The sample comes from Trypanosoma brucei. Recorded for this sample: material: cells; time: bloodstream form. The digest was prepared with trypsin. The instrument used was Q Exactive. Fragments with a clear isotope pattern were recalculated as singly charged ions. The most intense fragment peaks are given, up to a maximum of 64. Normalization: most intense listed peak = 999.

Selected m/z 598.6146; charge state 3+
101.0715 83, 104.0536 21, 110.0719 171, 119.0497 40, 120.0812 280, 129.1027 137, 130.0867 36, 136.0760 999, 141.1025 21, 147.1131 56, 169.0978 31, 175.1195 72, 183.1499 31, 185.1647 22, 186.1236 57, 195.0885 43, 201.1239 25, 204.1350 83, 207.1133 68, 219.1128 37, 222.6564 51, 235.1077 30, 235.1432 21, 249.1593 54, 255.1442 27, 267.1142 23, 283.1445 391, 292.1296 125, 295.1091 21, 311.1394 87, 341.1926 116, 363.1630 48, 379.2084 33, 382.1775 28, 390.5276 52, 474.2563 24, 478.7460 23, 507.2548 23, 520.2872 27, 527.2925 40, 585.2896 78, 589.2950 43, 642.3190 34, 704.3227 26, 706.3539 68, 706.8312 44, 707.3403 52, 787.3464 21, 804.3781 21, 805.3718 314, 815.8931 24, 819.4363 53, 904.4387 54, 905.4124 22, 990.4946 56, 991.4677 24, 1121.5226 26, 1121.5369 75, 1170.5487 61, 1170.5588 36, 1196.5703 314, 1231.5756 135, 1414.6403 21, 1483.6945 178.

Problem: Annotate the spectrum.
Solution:
m/z 147.1131: y1 +K
m/z 204.1350: y2 +G
m/z 341.1926: y3 +H
m/z 527.2925: y5 +SV
m/z 642.3190: y6 +D
m/z 805.3718: y7 +Y
m/z 990.4946: y8 +K[+57.0215]
m/z 1121.5369: y9 +M
m/z 706.8312: y11^2 +YQ
m/z 1483.6945: y12 +A
m/z 815.8931: y13^2 +F
m/z 311.1394: b2 +YF
m/z 382.1775: b3 +A
m/z 129.1027: y1-H2O
m/z 130.0867: y1-NH3
m/z 186.1236: y2-H2O
m/z 255.1442: y5-H2O^2
m/z 1231.5756: y10-H2O
m/z 787.3464: b12-NH3^2
m/z 283.1445: a2
m/z 195.0885: internal HG
m/z 207.1133: internal AY-CO
m/z 219.1128: internal FA
m/z 235.1077: internal AY
m/z 292.1296: internal YQ
m/z 363.1630: internal AYQ
m/z 101.0715: imm Q
m/z 104.0536: imm M
m/z 110.0719: imm H
m/z 120.0812: imm F
m/z 136.0760: imm Y

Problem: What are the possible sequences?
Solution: YFAYQMK[+57.0215]YDSVHGK, 90%

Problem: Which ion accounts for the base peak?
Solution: m/z 136.0760 is imm Y: the immonium ion of tyrosine.